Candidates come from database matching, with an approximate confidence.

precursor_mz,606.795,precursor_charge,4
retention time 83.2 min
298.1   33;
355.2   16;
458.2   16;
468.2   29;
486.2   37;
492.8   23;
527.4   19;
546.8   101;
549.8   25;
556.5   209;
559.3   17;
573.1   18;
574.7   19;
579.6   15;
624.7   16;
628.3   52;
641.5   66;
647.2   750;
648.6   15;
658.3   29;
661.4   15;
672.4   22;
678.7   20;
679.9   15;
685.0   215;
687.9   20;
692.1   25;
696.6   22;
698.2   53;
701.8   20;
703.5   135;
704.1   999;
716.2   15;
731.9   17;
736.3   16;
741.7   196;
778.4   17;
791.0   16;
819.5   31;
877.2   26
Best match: DSIGLGEDGPTHQPIETFAHFR
Match confidence: 0.99
PTMs: none; Chemical formula: C107H158N30O35; Bond coverage: 7 of 21; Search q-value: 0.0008; Protein: Probable transketolase (SPBC2G5.05, Q9URM2); Residues: 473-494; Neutral mass: 2423.151 Da; Order taken from the database: D1-S2, G6-E7, G9-T11, H12-R22
Peaks accounted for:
692.1: y11^2
819.5: y14^2
546.8: y14^3
877.2: y15^2
647.2: y17^3
685.0: y18^3
704.1: y19^3
741.7: y20^3
486.2: b5
672.4: b7
298.1: b3-H2O
468.2: b5-H2O

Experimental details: Sample: Schizosaccharomyces pombe OY26. Sample details: strain: oy26; material: whole cell lysate; extract: in-gel digest with AspN. Cleavage enzyme: Asp-N. The mass spectrometer used was LTQ Orbitrap Elite, with CID as the fragmentation method. Fragment tolerance: 0.5 m/z.